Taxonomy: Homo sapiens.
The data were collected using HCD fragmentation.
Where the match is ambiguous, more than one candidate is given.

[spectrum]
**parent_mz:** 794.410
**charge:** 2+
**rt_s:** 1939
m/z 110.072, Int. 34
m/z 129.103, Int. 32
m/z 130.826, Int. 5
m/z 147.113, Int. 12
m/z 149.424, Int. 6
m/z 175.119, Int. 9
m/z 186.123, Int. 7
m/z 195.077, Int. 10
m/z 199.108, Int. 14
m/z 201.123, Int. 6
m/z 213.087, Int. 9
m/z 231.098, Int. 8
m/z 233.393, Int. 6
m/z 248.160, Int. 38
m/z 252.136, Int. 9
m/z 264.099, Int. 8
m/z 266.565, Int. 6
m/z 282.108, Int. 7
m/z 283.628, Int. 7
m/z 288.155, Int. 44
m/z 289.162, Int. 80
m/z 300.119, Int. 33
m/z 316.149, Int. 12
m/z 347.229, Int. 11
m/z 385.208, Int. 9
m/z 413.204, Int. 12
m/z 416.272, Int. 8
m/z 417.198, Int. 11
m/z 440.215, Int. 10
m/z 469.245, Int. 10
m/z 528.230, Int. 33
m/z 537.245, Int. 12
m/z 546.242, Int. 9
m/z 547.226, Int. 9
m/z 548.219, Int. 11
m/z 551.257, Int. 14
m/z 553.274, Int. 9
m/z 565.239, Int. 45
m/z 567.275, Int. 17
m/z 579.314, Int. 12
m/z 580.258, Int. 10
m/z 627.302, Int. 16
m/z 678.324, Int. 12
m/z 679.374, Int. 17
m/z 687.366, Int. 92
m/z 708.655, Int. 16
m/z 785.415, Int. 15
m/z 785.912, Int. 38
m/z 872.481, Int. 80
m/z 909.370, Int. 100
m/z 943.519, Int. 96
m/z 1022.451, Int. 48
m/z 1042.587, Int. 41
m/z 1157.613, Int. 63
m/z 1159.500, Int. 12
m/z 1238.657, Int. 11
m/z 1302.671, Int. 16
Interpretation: ETSIDVAGKPNEVTK 90%
Chemical formula: C67H114N18O26
Protein: Monocarboxylate transporter 1 (SLC16A1, P53985)
Taxon: Homo sapiens
Residues the ladder does not order: E1-T2, S3-I4, G8-K9, P10-E12
Peak labels:
147.113: y1
248.160: y2
347.229: y3
687.366: y6
872.481: y8
943.519: y9
1042.587: y10
1157.613: y11
579.314: y11²⁺
679.374: y13²⁺
231.098: b2
546.242: b5
129.103: y1-H2O
213.087: b2-H2O
300.119: b3-H2O
413.204: b4-H2O
528.230: b5-H2O
627.302: b6-H2O
785.415: parent-H2O²⁺
785.912: parent-NH3²⁺
186.123: internal GK
201.123: internal SI
316.149: internal SID
417.198: internal TSID
440.215: internal PNEV